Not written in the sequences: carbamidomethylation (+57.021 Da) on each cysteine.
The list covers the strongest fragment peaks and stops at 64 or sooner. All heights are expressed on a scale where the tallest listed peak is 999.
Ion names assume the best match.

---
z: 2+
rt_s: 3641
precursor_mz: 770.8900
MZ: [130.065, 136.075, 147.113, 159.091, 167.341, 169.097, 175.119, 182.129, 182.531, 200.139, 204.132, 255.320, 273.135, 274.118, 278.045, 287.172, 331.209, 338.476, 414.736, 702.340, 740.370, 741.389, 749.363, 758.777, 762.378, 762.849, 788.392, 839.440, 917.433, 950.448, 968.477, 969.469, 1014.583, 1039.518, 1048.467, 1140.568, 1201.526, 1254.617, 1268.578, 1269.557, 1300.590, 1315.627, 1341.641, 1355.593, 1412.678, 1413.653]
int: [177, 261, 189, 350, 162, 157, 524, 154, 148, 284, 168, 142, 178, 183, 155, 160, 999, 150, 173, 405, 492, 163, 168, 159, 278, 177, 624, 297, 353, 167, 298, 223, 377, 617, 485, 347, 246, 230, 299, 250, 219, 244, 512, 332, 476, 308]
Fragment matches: 175.119 y1+, 182.129 b2-H2O+, 200.139 b2+, 287.172 b3+, 331.209 y3+, 702.340 b7+, 740.370 y6+, 762.378 p-NH3++, 839.440 y7+, 968.477 y8+, 1039.518 y9+, 1140.568 y10+, 1254.617 y11+, 1341.641 y12+, 1412.678 y13+
Peptide candidates:
* KASNTAEVFFDGVR (99%)
Mods: none; Elemental formula: C68H105N19O22; Monoisotopic mass: 1539.7682 Da; Error: -1.8 ppm; Share of listed intensity explained: 45%; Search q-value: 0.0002; Protein: Very long-chain specific acyl-CoA dehydrogenase, mitochondrial (ACADVL, P49748); Location: 303-316; Termini: one end was not made by the enzyme; Stretches of unproven order: F9-D11, G12-V13

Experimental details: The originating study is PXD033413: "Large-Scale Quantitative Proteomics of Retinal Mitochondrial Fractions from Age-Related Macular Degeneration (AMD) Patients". Organism(s): Homo sapiens. Sample details: material: retinal pigment epithelium, organelle-enriched fraction; clinical group: no AMD (Minnesota Grading System stage 1). enzyme=trypsin. Source instrument: Orbitrap Fusion Lumos.